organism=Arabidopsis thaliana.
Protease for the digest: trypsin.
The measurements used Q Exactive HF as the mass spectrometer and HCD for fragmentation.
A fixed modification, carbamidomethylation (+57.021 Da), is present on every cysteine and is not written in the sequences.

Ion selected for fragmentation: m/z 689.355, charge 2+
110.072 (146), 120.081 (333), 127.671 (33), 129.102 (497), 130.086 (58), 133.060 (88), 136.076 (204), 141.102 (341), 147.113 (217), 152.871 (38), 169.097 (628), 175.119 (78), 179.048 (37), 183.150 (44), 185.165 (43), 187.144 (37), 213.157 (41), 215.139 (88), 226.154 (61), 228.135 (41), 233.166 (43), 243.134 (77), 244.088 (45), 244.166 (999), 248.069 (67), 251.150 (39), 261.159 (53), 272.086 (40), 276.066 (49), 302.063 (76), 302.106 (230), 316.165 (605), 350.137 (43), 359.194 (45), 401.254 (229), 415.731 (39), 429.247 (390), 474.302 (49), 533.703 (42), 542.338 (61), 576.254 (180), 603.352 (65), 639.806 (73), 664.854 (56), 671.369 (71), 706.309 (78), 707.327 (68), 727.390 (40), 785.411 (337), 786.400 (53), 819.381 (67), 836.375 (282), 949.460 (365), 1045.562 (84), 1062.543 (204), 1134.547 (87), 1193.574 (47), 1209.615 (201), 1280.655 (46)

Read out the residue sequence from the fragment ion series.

The neutral mass calculated from the precursor m/z 689.355 and charge 2+ is 1376.695 Da.

Start at 19.018 (water plus a proton) and follow the y series from the C-terminus:
y1 147.113: +128.095 = K
y2 244.166: +97.053 = P
y3 359.194: +115.028 = D
y? 707.327: +348.133 = a gap that this step does not resolve
y? 836.375: +129.048 = E
y? 949.460: +113.085 = L/I
y? 1062.543: +113.083 = L/I
y? 1209.615: +147.072 = F
y? 1280.655: +71.040 = A
Delta mass, final y ion to intact peptide (MH+): 97.05 = P

We read the b series from the N-terminus, starting from a proton (1.007):
b2 169.097: +168.090 = maybe A + P; order not shown
b3 316.165: +147.068 = F
b4 429.247: +113.082 = L/I
b5 542.338: +113.091 = L/I
b6 671.369: +129.031 = E
b7 785.411: +114.042 = N
b? 1134.547: +349.136 = maybe W + Y; order not shown
Spacing between the final b ion and MH+ minus water: 225.15 = maybe K + P; order not shown

Between the cleavages of b 785.411 and y 359.194, by the precursor mass: 234.11 = maybe A + Y, or F + S, or H + P; order not shown

What the steps support is PAFLLEN[gap 234.11]DPK; they leave the rest open. L = Leu or Ile.

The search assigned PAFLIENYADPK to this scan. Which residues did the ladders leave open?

234.11 = YA (calculated 234.100)
Calculated mass 1376.698 Da; observed 1376.695 Da.

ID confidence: very strong
Peaks accounted for: F immonium (120.081), y1-18 (129.102), y1-17 (130.086), Y immonium (136.076), a2 (141.102), y1 (147.113), b2 (169.097), internal-IE-28 (215.139), y2-18 (226.154), internal-FL-28 (233.166), internal-IE (243.134), y2 (244.166), internal-FL (261.159), b3 (316.165), internal-YAD (350.137), y3 (359.194), a4 (401.254), b4 (429.247), b5 (542.338), b6 (671.369), y6 (707.327), b7 (785.411), y7 (836.375), y8 (949.460), y9 (1062.543), b10 (1134.547), y10 (1209.615), y11 (1280.655)